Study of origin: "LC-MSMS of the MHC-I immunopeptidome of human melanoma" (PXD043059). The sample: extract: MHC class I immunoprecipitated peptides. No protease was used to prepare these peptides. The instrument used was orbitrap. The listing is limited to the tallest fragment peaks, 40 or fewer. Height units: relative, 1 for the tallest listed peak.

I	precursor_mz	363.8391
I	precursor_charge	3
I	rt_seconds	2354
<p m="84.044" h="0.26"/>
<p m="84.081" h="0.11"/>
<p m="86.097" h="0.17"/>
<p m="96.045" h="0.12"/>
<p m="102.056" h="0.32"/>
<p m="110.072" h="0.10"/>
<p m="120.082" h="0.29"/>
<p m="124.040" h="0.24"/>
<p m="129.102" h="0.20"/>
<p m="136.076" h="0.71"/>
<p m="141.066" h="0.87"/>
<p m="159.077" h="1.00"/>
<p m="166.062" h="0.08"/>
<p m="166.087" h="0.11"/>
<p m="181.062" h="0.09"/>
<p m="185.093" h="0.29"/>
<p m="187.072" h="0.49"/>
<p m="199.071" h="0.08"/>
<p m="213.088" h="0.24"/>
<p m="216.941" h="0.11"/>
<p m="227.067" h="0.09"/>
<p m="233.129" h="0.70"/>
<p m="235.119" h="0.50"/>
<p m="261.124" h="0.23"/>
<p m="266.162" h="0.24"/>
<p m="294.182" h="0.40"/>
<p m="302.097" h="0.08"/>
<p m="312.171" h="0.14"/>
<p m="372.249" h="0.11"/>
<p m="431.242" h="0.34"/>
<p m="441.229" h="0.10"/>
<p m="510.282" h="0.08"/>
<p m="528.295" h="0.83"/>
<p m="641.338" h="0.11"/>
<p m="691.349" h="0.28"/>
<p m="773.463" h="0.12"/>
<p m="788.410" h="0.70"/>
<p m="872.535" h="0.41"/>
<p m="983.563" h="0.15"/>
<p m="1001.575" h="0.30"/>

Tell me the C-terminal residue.
Phenylalanine, F.

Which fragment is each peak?
  166.09 y1
  294.18 y2
  431.24 y3
  528.30 y4
  788.41 y6
  187.07 b2
  302.10 b3
  510.28 y4-H2O
  159.08 a2
  185.09 internal DP-CO
  213.09 internal DP
  233.13 internal PY-CO
  235.12 internal PH
  261.12 internal PY
  266.16 internal HK
  84.04 imm(E-H2O)
  84.08 imm(K-NH3)
  102.06 imm(E)
  110.07 imm(H)
  120.08 imm(F)
  136.08 imm(Y)

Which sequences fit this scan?
GEDPYPHKF (99%)